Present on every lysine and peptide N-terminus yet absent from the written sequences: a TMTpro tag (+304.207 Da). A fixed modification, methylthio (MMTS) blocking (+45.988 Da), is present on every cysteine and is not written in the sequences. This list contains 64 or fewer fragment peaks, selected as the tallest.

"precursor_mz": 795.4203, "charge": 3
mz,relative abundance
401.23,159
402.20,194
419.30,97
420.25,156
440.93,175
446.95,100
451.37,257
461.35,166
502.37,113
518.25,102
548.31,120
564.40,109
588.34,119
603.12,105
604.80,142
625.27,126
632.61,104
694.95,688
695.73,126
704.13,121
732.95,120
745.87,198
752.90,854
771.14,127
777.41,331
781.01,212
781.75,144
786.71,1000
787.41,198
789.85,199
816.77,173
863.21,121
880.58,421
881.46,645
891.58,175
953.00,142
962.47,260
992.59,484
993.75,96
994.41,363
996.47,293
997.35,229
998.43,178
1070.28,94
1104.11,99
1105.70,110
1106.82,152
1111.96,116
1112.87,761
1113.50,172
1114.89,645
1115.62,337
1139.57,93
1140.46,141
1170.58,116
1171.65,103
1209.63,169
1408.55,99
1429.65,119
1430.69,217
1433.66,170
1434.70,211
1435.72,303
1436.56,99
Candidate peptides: {"RPPPQ[+0.9840]PPTPDYTESDILR": 0.35, "R[+0.9840]PPPQPPTPDYTESDILR": 0.05}
The doubt is over which residue is modified.
Measured neutral mass: 2383.239 Da
Assignments (best match): 694.95 -> b_10++, 881.46 -> b_5, 992.59 -> b_15++, 996.47 -> y_8, 962.47 -> y_17++, 997.35 -> y_8 iso1, 891.58 -> b_13++, 816.77 -> y_14++, 461.35 -> b_1, 401.23 -> y_3, 604.80 -> y_10++, 704.13 -> y_12++, 1105.70 -> b_17++, 603.12 -> y_5

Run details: The sample analysed here came from Homo sapiens. Conditions of this sample: strain: neuroblastoma cell line expressing inducible ALK-BirA*; material: cells; extract: streptavidin pull-down of biotinylated proteins. The enzyme used for digestion was trypsin. The fragmentation method was CID, and the measurements were made on Orbitrap Fusion Lumos. Fragments were measured at unit resolution, so match them within 0.5 m/z.